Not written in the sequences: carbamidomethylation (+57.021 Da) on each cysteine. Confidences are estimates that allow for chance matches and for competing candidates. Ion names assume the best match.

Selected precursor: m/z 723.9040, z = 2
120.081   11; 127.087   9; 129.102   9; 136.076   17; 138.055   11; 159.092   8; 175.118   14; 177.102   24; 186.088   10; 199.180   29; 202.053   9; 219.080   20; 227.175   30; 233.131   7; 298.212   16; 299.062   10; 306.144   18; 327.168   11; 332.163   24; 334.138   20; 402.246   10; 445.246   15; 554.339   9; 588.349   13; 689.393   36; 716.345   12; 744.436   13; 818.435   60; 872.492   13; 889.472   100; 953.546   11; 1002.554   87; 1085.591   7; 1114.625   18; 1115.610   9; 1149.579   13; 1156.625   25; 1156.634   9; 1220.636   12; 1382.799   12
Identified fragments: y1 +R = 175.12, y4 +GGL = 402.25, y6 +SV = 588.35, y7 +T = 689.39, y8 +E = 818.44, y9 +A = 889.47, y10 +L = 1002.55, y11 +M[+15.9949] = 1149.58, y12 +A = 1220.64, b2 +LL = 227.18, b3 +A = 298.21, b4 +M[+15.9949] = 445.25, y11-CH4SO = 1085.59, y12-CH4SO = 1156.63, a2 = 199.18, int. AM[+15.9949] = 219.08, int. LAM[+15.9949] = 332.16
Best candidate: LLAM[+15.9949]LAETSVGGLR (prob. 99%)
Mods: oxidation on M4
Calculated mass: 1445.7912 Da
Intensity explained: 65%
Bond coverage: 9 of 13
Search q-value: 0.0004
Order taken from the database: S9-V10, G11-L13

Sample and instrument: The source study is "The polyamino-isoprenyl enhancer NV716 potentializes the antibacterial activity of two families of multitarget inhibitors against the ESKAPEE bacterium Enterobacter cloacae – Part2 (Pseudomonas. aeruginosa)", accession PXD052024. organism=Pseudomonas aeruginosa BWHPSA046. Sample conditions: strain: PAO1; material: total cell lysate; extract: streptavidin enrichment of desthiobiotin-clicked proteins. Digestion: trypsin. Recorded on Q Exactive Plus. Where isotope peaks gave a fragment's charge, it was converted to its singly charged m/z.